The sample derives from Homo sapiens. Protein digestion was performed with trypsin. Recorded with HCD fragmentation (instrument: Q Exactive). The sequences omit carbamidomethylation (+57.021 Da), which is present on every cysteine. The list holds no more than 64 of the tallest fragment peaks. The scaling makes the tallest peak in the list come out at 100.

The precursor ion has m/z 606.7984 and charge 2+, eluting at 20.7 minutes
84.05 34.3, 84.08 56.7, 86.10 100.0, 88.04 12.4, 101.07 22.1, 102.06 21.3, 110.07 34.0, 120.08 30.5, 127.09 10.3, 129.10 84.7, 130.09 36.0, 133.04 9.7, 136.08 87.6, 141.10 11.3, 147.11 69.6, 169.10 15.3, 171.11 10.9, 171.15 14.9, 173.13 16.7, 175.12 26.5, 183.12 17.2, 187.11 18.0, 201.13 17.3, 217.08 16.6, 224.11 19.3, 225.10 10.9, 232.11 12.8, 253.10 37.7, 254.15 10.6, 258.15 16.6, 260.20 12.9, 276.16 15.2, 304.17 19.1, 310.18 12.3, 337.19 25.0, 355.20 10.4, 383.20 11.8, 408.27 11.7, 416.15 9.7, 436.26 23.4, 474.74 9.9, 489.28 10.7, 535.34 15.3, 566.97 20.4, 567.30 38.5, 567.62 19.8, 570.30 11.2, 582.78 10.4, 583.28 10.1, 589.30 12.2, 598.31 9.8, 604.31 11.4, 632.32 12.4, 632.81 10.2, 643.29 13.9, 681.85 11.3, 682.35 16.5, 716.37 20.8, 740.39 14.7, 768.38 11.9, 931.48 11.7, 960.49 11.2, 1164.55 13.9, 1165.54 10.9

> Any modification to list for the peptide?
No, nothing to report.

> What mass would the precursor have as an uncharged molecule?
Result 1211.582 Da; calc: (m/z − 1.00728) × 2.

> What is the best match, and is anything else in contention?
DHYLNPYYK [fairly confident]

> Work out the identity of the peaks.
147.11,y1 +K
310.18,y2 +Y
570.30,y4 +PY
960.49,y7 +YLN
253.10,b2 +DH
643.29,b5 +YLN
129.10,y1-H2O
130.09,y1-NH3
88.04,a1
225.10,a2
84.08,imm K-NH3
86.10,imm L/I
110.07,imm H
136.08,imm Y

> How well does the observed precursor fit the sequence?
The error is +17.4 ppm, given a calculated m/z of 606.7878.

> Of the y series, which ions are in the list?
y1, y2, y4 and y7.